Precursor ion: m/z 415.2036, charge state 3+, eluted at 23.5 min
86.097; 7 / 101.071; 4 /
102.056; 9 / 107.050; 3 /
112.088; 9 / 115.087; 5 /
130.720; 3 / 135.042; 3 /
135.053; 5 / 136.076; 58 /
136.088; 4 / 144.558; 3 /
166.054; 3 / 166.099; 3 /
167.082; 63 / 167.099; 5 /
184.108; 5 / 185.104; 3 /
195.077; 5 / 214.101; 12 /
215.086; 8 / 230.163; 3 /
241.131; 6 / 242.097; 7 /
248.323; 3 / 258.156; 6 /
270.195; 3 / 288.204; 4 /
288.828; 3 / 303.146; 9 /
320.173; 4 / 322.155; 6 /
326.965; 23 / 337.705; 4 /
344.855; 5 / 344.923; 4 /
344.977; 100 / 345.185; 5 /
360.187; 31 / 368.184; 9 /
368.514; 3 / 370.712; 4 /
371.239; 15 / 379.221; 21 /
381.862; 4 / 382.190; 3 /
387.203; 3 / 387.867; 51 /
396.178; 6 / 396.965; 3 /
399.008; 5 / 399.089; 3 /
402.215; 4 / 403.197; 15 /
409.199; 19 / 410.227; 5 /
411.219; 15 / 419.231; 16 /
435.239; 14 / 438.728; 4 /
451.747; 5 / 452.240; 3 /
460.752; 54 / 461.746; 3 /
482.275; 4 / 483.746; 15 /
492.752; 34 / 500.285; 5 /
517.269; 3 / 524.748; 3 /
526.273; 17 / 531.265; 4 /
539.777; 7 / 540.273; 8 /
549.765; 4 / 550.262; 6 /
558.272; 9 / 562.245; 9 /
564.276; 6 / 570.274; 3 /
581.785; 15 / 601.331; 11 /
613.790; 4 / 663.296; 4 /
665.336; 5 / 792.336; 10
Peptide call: QMYRTEIRM[Oxidation] (prob. 0.99)
Molecular formula: C51H86N16O16S2 | Precursor mass error: +3.3 ppm | Matched intensity: 44% | Bond coverage: 8 of 8 | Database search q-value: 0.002 | Protein: Large ribosomal subunit protein uL30 (RPL7, P18124) | Protein positions: 63-71 | Protein's organism: Homo sapiens | Observed mass: 1242.589 Da | Order not shown by the fragments: none
Fragment assignments: Imm-L/I at 86.097; a1 at 101.071; Imm-E at 102.056; Imm-R-17 at 112.088; Imm-Y at 136.076; y1 at 166.054; b2-18 at 242.097; y2-64 at 258.156; y2 at 322.155; y3-64 at 371.239; y6-64(2+) at 379.221; b6-18(2+) at 396.178; y6-18(2+) at 402.215; p-18(3+) at 409.199; y6(2+) at 411.219; y3 at 435.239; y7-64(2+) at 460.752; y7-18(2+) at 483.746; y7(2+) at 492.752; y4-64 at 500.285; y8-64(2+) at 526.273; b8-17(2+) at 531.265; b8(2+) at 539.777; y8-17(2+) at 549.765; YRTE internal at 550.262; y8(2+) at 558.272; b4-17 at 562.245; y4 at 564.276; y5-64 at 601.331; b5-17 at 663.296; y5 at 665.336; b6-17 at 792.336

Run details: Source species: Homo sapiens. Sample details: strain: 721.221 B-lymphoblastoid cell line (monoallelic HLA); material: cells; genotype: HLA-B*15:02; treatment: no drug; extract: HLA class I-bound peptides (W6/32 immunoprecipitation, acid elution). Protease digestion: not performed. These are HCD spectra acquired on Orbitrap Fusion.